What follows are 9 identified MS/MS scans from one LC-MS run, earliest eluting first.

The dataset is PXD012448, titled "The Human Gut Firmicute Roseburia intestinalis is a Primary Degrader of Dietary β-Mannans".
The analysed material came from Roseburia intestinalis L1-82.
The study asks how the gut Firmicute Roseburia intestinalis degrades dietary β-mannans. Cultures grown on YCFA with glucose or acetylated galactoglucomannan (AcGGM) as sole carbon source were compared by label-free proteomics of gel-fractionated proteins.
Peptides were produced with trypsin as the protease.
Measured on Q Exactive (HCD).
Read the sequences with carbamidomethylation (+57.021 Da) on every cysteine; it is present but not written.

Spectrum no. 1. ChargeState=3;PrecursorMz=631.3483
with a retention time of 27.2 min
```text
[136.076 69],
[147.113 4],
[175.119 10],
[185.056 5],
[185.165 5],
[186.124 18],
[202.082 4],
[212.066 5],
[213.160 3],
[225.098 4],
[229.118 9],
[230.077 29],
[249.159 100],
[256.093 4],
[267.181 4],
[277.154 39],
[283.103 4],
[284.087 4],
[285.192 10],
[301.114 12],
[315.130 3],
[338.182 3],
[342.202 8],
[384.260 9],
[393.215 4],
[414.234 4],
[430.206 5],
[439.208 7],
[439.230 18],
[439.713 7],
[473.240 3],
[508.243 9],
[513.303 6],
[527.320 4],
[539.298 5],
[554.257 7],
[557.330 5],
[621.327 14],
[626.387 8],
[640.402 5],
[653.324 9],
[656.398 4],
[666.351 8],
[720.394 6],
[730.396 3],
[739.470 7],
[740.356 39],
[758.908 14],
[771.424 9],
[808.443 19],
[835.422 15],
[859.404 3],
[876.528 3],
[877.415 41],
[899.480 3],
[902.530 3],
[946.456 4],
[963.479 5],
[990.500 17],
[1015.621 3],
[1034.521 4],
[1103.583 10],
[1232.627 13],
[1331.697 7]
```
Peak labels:
mz,ion
136.076,imm. Y
175.119,y1
185.165,int. IV-CO
186.124,int. GK
213.160,int. IV
225.098,int. HS
229.118,int. VE
249.159,a2
277.154,b2
285.192,int. VGK
338.182,y2
342.202,int. VEL
384.260,int. VGKV
414.234,int. GKVE
430.206,y7-H2O 2+
439.208,y7 2+
439.230,y3
439.713,y7 2+ isotope
539.298,y14 3+
554.257,y4
653.324,y5
666.351,y11 2+
730.396,y12 2+
740.356,y6
758.908,y13 2+
808.443,y14 2+
859.404,y7-H2O
877.415,y7
902.530,b8
990.500,y8
1015.621,b9
1103.583,y9
1232.627,y10
1331.697,y11
Best candidate: YIVGKVELIHSVDTYR
Probability: 99%
Taxon: Roseburia intestinalis
Likely co-fragmented peptide: DNAQDVLDM(+15.99)VK, charge 2, m/z 632.30; its peaks: y1 147.113, b2 230.077, b3 301.114, y3 393.215, y4 508.243, y5 621.327, y6 720.394, y7 835.422, y8 963.479, y9 1034.521

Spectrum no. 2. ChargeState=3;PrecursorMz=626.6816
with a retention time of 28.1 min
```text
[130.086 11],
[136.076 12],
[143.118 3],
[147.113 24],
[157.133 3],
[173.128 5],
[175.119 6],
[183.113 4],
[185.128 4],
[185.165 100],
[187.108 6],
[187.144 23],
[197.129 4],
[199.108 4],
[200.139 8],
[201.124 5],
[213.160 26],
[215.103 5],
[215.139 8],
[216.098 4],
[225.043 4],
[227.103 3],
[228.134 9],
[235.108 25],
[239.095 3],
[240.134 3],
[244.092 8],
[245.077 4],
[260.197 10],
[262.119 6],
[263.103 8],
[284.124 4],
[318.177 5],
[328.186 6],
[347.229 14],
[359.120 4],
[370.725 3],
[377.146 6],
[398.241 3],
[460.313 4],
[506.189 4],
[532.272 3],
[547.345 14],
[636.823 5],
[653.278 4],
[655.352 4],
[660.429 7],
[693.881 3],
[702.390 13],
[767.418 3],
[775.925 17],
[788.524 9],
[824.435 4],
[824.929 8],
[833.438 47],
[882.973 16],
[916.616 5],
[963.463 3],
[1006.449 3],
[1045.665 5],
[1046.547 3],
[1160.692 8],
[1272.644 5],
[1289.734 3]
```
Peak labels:
mz,ion
130.086,y1-NH3
147.113,y1
173.128,int. IS-CO
183.113,int. IS-H2O
185.165,a2
187.108,int. VD-CO
201.124,int. IS
213.160,b2
215.103,int. VD
216.098,int. NE-CO
235.108,int. DF-CO
244.092,int. NE
245.077,int. ED
260.197,y2
262.119,int. FN
263.103,int. DF
328.186,b3
347.229,y3
359.120,int. NED
377.146,int. DFN
460.313,y4
506.189,int. DFNE
547.345,y5
660.429,y6
693.881,y12-NH3 2+
702.390,y12 2+
767.418,y13-NH3 2+
775.925,y13 2+
788.524,y7
824.435,y14-H2O 2+
824.929,y14-NH3 2+
833.438,y14 2+
882.973,y15 2+
916.616,y8
1045.665,y9
1160.692,y10
1289.734,y11
Best candidate: IVDFNEDEKKISLSIK
Probability: 99%
Taxon: Roseburia intestinalis

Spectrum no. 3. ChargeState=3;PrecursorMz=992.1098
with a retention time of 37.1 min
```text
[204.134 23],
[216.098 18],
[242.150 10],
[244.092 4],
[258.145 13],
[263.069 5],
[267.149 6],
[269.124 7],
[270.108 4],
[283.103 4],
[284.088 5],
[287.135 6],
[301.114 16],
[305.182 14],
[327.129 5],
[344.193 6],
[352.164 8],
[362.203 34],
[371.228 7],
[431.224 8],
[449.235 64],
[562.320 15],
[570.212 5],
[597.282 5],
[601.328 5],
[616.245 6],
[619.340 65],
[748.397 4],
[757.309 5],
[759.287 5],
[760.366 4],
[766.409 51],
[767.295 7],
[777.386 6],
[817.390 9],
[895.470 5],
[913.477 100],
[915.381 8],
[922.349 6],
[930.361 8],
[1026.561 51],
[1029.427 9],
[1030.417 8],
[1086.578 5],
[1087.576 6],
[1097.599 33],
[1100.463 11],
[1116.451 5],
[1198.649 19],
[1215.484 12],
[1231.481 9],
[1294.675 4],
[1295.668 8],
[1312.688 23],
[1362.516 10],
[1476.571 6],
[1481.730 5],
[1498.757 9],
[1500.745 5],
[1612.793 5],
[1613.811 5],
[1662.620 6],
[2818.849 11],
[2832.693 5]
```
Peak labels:
mz,ion
204.134,y2
216.098,int. NT
242.150,b3
244.092,int. EN
258.145,int. GLS
263.069,int. DM(+15.99)
269.124,int. NTA-H2O
287.135,int. NTA
301.114,int. NAD
305.182,y3
344.193,y4-H2O
352.164,int. FFG
362.203,y4
431.224,y5-H2O
449.235,y5
562.320,y6
597.282,b6
601.328,y7-H2O
619.340,y7
748.397,y8-H2O
757.309,b7
766.409,y8
767.295,b15 2+
895.470,y9-H2O
913.477,y9
915.381,b9
930.361,b18-H2O 2+
1026.561,y10
1029.427,b10
1097.599,y11
1100.463,b11
1198.649,y12
1215.484,b12
1294.675,y13-H2O
1295.668,y13-NH3
1312.688,y13
1362.516,b13
1476.571,b14
1481.730,y15-NH3
1498.757,y15
1612.793,y16
1662.620,b16
Best candidate: GIASMHCSANADM(+15.99)NGENTAIFFGLSGTGK
Probability: 99%
Taxon: Roseburia intestinalis

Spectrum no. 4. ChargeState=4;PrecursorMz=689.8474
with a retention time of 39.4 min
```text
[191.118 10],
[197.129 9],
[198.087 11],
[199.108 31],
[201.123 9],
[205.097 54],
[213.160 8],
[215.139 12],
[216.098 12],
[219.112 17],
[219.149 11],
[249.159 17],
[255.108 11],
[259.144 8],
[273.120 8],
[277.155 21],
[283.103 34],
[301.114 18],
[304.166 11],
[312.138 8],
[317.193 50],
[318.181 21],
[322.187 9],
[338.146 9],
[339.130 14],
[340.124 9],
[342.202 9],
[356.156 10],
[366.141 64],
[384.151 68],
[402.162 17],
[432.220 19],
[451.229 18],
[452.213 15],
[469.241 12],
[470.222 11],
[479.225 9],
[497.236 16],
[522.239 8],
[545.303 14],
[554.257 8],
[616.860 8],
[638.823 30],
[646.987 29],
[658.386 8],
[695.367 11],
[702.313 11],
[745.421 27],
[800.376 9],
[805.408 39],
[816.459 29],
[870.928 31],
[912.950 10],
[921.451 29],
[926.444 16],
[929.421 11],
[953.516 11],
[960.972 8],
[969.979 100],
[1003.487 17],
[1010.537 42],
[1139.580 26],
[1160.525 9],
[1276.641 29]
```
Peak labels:
mz,ion
197.129,int. VP
198.087,int. NT-H2O
199.108,int. PT
201.123,int. SL
205.097,int. GF
215.139,int. TI
216.098,int. NT
249.159,int. YL-CO
273.120,a3
277.155,int. YL
283.103,b3-H2O
301.114,b3
304.166,int. GFV
317.193,y3
318.181,int. IGF
342.202,int. LID
384.151,b4-H2O
402.162,b4
432.220,y4
497.236,b5-H2O
545.303,y5
554.257,b6-H2O
638.823,y12 2+
646.987,y18 3+
658.386,y6
695.367,y13 2+
702.313,b7-NH3
745.421,y7
805.408,y15 2+
816.459,y8
870.928,y16 2+
921.451,y17 2+
953.516,y9
960.972,y18-H2O 2+
969.979,y18 2+
1010.537,y10
1139.580,y11
1276.641,y12
Best candidate: EGNTIGFVPTMGYLHEGHASLIDAAR
Probability: 99%
Taxon: Roseburia intestinalis

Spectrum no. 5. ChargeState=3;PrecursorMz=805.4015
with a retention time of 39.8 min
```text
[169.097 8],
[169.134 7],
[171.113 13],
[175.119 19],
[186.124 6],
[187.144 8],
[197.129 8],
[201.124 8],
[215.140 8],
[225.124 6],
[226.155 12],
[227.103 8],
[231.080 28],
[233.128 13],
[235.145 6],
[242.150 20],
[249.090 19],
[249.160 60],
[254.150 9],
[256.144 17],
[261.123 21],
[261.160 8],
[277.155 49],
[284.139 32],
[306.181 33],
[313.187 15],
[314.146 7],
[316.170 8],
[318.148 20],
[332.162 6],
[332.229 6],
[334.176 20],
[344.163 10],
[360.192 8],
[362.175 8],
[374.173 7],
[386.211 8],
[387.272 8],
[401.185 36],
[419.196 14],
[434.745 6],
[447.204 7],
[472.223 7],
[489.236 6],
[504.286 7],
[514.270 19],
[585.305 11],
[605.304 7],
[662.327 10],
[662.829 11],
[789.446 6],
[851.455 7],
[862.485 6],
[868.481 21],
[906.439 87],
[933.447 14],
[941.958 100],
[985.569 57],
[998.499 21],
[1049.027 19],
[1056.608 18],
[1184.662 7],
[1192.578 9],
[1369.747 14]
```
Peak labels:
mz,ion
171.113,b2
175.119,y1
254.150,b3-CH4SO
318.148,b3
332.162,int. APY
344.163,int. LM(+15.99)T-H2O
360.192,int. PYV
362.175,int. LM(+15.99)T
401.185,b4-H2O
419.196,b4
434.745,y6 2+
489.236,int. PYVE
514.270,b5-H2O
585.305,b6-H2O
605.304,y9 2+
662.327,y10 2+
662.829,y10 2+ isotope
851.455,y6-NH3
868.481,y6
906.439,y14 2+
933.447,y15-NH3 2+
941.958,y15 2+
998.499,y16 2+
1049.027,y17 2+
1192.578,y9-NH3
Best candidate: GLM(+15.99)TIAPYVENPEDNRLYFR
Probability: 90%
Taxon: Roseburia intestinalis

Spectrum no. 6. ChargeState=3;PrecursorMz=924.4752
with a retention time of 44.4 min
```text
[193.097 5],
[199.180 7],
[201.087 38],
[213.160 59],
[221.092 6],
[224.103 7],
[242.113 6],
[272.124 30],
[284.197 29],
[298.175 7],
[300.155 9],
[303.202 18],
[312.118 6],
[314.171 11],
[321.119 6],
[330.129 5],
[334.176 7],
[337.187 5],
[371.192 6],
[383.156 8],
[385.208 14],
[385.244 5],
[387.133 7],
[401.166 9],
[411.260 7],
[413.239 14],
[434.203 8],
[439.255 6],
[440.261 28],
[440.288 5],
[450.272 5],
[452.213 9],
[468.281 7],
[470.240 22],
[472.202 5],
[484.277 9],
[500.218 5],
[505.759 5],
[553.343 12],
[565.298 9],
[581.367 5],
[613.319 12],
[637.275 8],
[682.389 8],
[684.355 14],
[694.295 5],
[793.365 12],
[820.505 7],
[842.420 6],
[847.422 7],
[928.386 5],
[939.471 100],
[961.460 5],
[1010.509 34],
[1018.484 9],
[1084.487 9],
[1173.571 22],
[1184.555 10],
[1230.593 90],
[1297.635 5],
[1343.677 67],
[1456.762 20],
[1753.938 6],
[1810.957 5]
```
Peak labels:
mz,ion
193.097,int. GY-CO
201.087,int. AE
213.160,b2
221.092,int. GY
224.103,int. GPS-H2O
242.113,int. GPS
272.124,int. AEA
284.197,b3
298.175,int. PSL
303.202,y3
312.118,int. EAE-H2O
314.171,int. LAE
330.129,int. EAE
334.176,int. IGY
385.208,int. LAEA
385.244,a4
387.133,int. PCE
401.166,int. AEAE
411.260,int. PSLI
413.239,b4
440.261,y4
470.240,y8 2+
484.277,b5
500.218,int. PCEL
505.759,y9 2+
553.343,y5
581.367,int. PSLIIG
613.319,b6
637.275,int. PCELH
682.389,y6
684.355,b7
694.295,int. PCELHG
842.420,y7
847.422,b8
939.471,y8
961.460,b9
1010.509,y9
1018.484,b10
1173.571,y10
1184.555,b12-H2O
1230.593,y11
1297.635,b13-H2O
1343.677,y12
1456.762,y13
1753.938,y16
1810.957,y17
Best candidate: VLAEAEAYNGPSLIIGYAPCELHGVK
Probability: 99%
Taxon: Roseburia intestinalis

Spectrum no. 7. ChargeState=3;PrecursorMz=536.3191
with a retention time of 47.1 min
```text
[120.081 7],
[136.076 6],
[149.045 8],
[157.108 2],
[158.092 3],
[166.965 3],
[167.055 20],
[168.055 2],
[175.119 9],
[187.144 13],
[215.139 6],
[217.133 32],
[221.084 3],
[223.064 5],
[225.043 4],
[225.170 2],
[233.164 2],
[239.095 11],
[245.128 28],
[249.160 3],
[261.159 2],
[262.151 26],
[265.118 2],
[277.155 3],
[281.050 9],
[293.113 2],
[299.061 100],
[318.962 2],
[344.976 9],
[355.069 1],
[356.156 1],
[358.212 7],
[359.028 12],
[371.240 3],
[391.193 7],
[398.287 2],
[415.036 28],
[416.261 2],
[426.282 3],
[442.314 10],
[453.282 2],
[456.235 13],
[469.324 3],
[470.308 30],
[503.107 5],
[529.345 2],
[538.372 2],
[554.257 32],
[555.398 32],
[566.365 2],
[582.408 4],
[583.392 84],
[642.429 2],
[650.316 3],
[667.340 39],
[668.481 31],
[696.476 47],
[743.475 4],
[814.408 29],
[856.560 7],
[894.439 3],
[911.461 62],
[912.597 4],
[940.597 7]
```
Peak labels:
mz,ion
120.081,imm. F
136.076,imm. Y
157.108,y1-H2O
158.092,y1-NH3
175.119,y1
187.144,int. IT-CO
215.139,int. IT
217.133,int. PF-CO
233.164,int. FL-CO
245.128,int. PF
249.160,int. LY-CO
261.159,int. FL
262.151,y2
265.118,int. YE-CO
277.155,int. LY
293.113,int. YE
358.212,int. IPF
371.240,b3
391.193,y3
442.314,a4
453.282,b4-NH3
456.235,y7 2+
470.308,b4
554.257,y4
555.398,a5
566.365,b5-NH3
583.392,b5
650.316,y5-NH3
667.340,y5
668.481,a6
696.476,b6
814.408,y6
894.439,y7-NH3
911.461,y7
912.597,a8
940.597,b8
Best candidate: RITVIIPFLYESR
Probability: 99%
Taxon: Roseburia intestinalis

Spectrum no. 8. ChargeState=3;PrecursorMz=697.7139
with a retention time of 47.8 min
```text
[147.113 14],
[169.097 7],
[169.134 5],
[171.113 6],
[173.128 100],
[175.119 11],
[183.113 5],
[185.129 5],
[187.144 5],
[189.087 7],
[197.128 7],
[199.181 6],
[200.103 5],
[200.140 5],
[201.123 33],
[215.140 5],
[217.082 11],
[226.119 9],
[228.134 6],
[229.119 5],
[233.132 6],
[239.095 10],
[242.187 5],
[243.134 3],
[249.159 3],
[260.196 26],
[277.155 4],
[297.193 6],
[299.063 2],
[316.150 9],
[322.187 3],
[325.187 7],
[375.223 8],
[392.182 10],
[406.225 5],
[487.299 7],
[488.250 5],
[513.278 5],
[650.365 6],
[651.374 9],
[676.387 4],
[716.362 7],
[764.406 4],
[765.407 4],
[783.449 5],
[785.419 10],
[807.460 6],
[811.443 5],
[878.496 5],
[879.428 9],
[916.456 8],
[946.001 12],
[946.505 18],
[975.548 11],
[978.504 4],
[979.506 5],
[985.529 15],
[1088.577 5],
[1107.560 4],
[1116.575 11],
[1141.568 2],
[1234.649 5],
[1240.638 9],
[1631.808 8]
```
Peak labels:
mz,ion
147.113,y1
169.097,int. PA
173.128,a2
183.113,b2-H2O
185.129,int. AL
201.123,b2
215.140,int. LE-CO
226.119,int. PAG
228.134,int. AGV
229.119,int. ID
242.187,y2-H2O
243.134,int. LE
249.159,int. YI-CO
260.196,y2
277.155,int. YI
316.150,b3
325.187,int. PAGV
375.223,y3
392.182,int. YID
488.250,int. PAGVY
651.374,y5
807.460,y7
878.496,y8
946.001,y17 2+
946.505,y17 2+ isotope
975.548,y9
985.529,b9
1088.577,y10-H2O
1116.575,b10
Best candidate: TVDALSRLEMPAGVYIDIK
Probability: 99%
Taxon: Roseburia intestinalis

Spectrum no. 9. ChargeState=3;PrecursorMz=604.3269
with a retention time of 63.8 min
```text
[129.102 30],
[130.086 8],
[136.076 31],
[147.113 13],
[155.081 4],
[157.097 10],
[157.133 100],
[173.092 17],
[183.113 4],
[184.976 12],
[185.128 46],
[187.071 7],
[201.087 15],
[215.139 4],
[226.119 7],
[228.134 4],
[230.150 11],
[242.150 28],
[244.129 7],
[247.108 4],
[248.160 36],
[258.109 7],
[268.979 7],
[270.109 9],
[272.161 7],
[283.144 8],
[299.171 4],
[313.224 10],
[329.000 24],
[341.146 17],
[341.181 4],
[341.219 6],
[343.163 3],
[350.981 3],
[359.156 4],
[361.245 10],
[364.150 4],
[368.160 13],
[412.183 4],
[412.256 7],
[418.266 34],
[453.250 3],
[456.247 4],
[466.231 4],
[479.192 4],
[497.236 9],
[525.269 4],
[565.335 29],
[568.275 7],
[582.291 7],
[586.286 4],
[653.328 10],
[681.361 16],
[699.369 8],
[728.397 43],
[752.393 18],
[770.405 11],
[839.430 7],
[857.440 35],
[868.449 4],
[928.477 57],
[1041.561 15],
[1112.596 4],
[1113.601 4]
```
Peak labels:
mz,ion
129.102,y1-H2O
130.086,y1-NH3
136.076,imm. Y
147.113,y1
155.081,int. AT-H2O
157.097,int. GV
157.133,a2
173.092,int. AT
185.128,b2
187.071,int. AD
201.087,int. AE
215.139,int. LT
226.119,int. ATA-H2O
228.134,int. GVA
230.150,y2-H2O
242.150,b3
244.129,int. ATA
248.160,y2
258.109,int. ADA
272.161,int. GLT
313.224,a4
341.219,b4
343.163,int. GVAD
359.156,int. ADAT
361.245,y3
364.150,int. AEY
368.160,int. YFG
412.256,b5
418.266,y4
565.335,y5
681.361,b8-H2O
699.369,b8
728.397,y6
752.393,b9-H2O
770.405,b9
839.430,y7-H2O
857.440,y7
928.477,y8
1041.561,y9
1112.596,y10
1113.601,y10 isotope
Best candidate: ALGVADATAIAEYFGLTK
Probability: 99%
Taxon: Roseburia intestinalis